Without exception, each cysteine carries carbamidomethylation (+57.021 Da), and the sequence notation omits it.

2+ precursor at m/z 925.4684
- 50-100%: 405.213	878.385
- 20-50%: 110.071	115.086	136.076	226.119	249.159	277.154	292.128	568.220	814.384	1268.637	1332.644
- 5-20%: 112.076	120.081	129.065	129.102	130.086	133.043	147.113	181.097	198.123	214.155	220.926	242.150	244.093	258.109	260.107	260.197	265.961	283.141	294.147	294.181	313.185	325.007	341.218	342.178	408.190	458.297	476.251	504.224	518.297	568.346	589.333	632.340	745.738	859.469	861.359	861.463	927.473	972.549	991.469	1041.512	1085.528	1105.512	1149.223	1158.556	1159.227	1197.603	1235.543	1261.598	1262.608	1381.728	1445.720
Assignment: IYQIAK[Formyl]NLPNVCNM[Oxidation]K (0.90)
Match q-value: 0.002 | Neutral mass: 1848.922 Da | Stretches of unproven order: I1-Y2, P9-V11
Matched peaks:
147.113  y(1)+ +K
294.147  y(2)+ +M[Oxidation]
408.190  y(3)+ +N
568.220  y(4)+ +C
878.385  y(7)+ +PNV
991.469  y(8)+ +L
1105.512  y(9)+ +N
1261.598  y(10)+ +K[Formyl]
1332.644  y(11)+ +A
1445.720  y(12)+ +I
277.154  b(2)+ +IY
405.213  b(3)+ +Q
518.297  b(4)+ +I
589.333  b(5)+ +A
859.469  b(7)+ +K[Formyl]N
972.549  b(8)+ +L
129.102  y(1)-H2O+
130.086  y(1)-NH3+
504.224  y(4)-CH4SO+
814.384  y(7)-CH4SO+
861.359  y(7)-NH3+
927.473  y(8)-CH4SO+
1041.512  y(9)-CH4SO+
1197.603  y(10)-CH4SO+
1268.637  y(11)-CH4SO+
1381.728  y(12)-CH4SO+
249.159  a(2)+
214.155  internal-QI-CO
242.150  internal-QI
260.107  internal-VC
292.128  internal-YQ
313.185  internal-QIA
341.218  internal-IAK[Formyl]
342.178  internal-AK[Formyl]N
476.251  internal-YQIA
133.043  imm(C(cam))
136.076  imm(Y)
1262.608  y(10)+ M+1

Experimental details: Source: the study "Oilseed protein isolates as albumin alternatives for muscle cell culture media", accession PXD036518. Recorded for this sample: organism: Brassica napus; material: rapeseed protein isolate; extract: alkaline extraction, acid precipitation, soluble at pH 7.2, ultrafiltration 3 kDa. Proteolysis: trypsin. MS instrument: Orbitrap Exploris 480 | fragmentation: HCD.